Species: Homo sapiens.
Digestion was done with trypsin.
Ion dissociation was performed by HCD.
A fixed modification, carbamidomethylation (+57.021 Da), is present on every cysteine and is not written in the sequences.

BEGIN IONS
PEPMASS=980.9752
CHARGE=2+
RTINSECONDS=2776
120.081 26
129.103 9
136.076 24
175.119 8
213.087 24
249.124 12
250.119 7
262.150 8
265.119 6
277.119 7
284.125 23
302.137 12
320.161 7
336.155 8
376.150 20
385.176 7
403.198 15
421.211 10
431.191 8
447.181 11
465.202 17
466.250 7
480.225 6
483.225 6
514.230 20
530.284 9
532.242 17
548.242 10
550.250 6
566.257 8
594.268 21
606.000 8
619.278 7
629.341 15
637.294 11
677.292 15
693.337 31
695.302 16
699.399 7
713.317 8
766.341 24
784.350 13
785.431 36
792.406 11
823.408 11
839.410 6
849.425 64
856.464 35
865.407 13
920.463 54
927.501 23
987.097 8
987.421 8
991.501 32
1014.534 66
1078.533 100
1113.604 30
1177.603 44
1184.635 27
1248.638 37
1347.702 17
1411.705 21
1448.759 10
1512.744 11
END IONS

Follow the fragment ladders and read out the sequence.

The 2+ precursor at m/z 980.9752 corresponds to a neutral mass of 1959.936 Da.

y ladder, starting at 19.018 for water plus a proton, read from the C-terminus:
y1 175.119: +156.101 = R
y2 262.150: +87.031 = S
y4 480.225: +218.075 = maybe A + M(+15.99), or M + S; order not shown
y5 594.268: +114.043 = N
y6 693.337: +99.069 = V
y7 792.406: +99.069 = V
y8 849.425: +57.019 = G
y9 920.463: +71.038 = A
y10 991.501: +71.038 = A
y11 1078.533: +87.032 = S
y12 1177.603: +99.070 = V
y13 1248.638: +71.035 = A
y14 1411.705: +163.067 = Y
y15 1512.744: +101.039 = T
Spacing between the final y ion and MH+: 448.20 = a stretch that the mass alone does not identify

b series, reading in from the N-terminus, initial value a proton (1.007):
b ion 302.137: +301.130 = a stretch that the mass alone does not identify
b ion 550.250: +248.113 = maybe F + T; order not shown
b ion 713.317: +163.067 = Y
b ion 784.350: +71.033 = A

Across the two ladders, b 302.137 to the complement of y 1512.744: 147.07 = F

That gives <gap 301.130>FTYAVSAAGVVN<gap 218.075>SR; these steps do not settle the rest.

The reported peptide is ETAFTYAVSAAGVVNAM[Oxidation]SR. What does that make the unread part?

Gap 301.130 -> ETA (301.127)
Gap 218.075 -> AM[Oxidation] (218.073)
The whole peptide comes to 1959.936 Da, against 1959.936 measured.

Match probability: 99%
Peak annotations: 120.081 is immonium F; 136.076 is immonium Y; 175.119 is y1+; 213.087 is b2-H2O+; 249.124 is internal-FT; 262.150 is y2+; 265.119 is internal-TY; 284.125 is b3-H2O+; 302.137 is b3+; 320.161 is internal-TAF; 336.155 is internal-TYA; 421.211 is internal-TAFT; 431.191 is b4-H2O+; 480.225 is y4+; 483.225 is internal-AFTY; 532.242 is b5-H2O+; 550.250 is b5+; 594.268 is y5+; 629.341 is y6-CH4SO+; 693.337 is y6+; 695.302 is b6-H2O+; 713.317 is b6+; 766.341 is b7-H2O+; 784.350 is b7+; 785.431 is y8-CH4SO+; 792.406 is y7+; 849.425 is y8+; 856.464 is y9-CH4SO+; 865.407 is b8-H2O+; 920.463 is y9+; 927.501 is y10-CH4SO+; 991.501 is y10+; 1014.534 is y11-CH4SO+; 1078.533 is y11+; 1113.604 is y12-CH4SO+; 1177.603 is y12+; 1184.635 is y13-CH4SO+; 1248.638 is y13+; 1347.702 is y14-CH4SO+; 1411.705 is y14+; 1448.759 is y15-CH4SO+; 1512.744 is y15+